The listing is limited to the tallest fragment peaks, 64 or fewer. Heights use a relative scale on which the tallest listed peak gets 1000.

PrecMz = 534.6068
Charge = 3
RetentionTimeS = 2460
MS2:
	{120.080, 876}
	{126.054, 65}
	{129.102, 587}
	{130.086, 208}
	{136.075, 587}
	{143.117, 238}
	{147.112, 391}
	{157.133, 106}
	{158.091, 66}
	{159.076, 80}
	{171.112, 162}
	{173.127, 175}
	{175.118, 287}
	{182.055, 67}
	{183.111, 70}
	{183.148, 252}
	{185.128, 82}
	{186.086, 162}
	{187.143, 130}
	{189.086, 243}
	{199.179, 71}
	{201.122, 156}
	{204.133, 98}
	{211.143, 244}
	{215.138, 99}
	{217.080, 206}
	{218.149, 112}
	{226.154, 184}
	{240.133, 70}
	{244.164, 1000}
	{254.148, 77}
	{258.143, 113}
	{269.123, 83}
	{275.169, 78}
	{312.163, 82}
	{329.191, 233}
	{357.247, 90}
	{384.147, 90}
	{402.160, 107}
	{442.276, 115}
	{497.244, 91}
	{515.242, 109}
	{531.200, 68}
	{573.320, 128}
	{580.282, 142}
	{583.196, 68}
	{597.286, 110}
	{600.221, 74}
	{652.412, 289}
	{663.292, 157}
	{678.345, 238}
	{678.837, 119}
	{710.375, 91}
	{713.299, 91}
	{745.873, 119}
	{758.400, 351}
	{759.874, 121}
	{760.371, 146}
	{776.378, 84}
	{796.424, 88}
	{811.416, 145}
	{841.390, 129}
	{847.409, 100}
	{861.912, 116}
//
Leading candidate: SEENASLIGQTDIPK
Chance of being right: 0.99
Chemical formula: C67H112N18O27; Mass error: +2.6 ppm; Bond coverage: 7 of 14; Order taken from the database: S1-E2, E3-A5, S6-I8, G9-Q10, T11-D12
Labelled peaks: 147.112: y1 | 244.164: y2 | 357.247: y3 | 573.320: y5 | 758.400: y7 | 217.080: b2 | 531.200: b5 | 129.102: y1-18 | 130.086: y1-17 | 226.154: y2-18 | 600.221: b6-18 | 713.299: b7-18 | 189.086: a2 | 402.160: internal ENAS

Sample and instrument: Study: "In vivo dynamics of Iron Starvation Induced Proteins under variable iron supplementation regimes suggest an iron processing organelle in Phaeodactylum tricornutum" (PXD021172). Species of origin: Phaeodactylum tricornutum. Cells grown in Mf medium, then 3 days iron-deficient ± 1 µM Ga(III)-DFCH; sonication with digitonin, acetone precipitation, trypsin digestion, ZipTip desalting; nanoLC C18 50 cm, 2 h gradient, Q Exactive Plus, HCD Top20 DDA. Recorded for this sample: material: cells. Cleaved with trypsin. For these measurements the instrument was Q Exactive Plus.